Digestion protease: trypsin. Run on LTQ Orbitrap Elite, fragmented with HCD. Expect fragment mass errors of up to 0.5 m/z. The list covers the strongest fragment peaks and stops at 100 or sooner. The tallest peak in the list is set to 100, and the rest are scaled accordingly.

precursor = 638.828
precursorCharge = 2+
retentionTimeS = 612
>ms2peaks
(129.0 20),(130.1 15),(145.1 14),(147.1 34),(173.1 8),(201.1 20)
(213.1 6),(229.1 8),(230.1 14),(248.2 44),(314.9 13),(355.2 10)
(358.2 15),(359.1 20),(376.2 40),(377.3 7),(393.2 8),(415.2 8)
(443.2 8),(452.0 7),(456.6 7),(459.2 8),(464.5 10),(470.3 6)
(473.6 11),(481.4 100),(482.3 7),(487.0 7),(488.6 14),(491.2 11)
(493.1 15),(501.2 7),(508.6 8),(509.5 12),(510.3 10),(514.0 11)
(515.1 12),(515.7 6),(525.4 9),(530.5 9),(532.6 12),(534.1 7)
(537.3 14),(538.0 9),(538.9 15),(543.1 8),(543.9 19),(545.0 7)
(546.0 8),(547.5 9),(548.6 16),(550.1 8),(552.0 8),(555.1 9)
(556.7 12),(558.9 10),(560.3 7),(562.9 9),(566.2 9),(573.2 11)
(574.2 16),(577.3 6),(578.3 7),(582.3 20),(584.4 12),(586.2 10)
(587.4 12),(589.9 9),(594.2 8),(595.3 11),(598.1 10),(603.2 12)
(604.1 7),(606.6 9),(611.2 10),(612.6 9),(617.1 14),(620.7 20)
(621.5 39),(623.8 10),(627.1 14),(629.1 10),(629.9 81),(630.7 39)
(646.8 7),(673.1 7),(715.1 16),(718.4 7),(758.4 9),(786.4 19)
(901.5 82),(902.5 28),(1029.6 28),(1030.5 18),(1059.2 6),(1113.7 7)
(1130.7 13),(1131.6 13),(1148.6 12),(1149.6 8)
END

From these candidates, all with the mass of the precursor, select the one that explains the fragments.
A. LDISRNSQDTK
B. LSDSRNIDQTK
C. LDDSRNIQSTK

Which one? B, LSDSRNIDQTK.

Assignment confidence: 99%
Peak annotations: y8^2+ at 481.4 | b8 at 901.5 | prec-H2O^2+ at 629.9 | y2 at 248.2 | y3 at 376.2 | y1 at 147.1 | b8 13C at 902.5 | b9 at 1029.6 | b2 at 201.1 | y10^2+ at 582.3 | b7 at 786.4 | b9 13C at 1030.5 | y9^2+ at 538.9 | y2-H2O at 230.1 | b10 at 1130.7 | y4 at 491.2 | a2 at 173.1 | y3 13C at 377.3 | y6 at 718.4 | b10-NH3 at 1113.7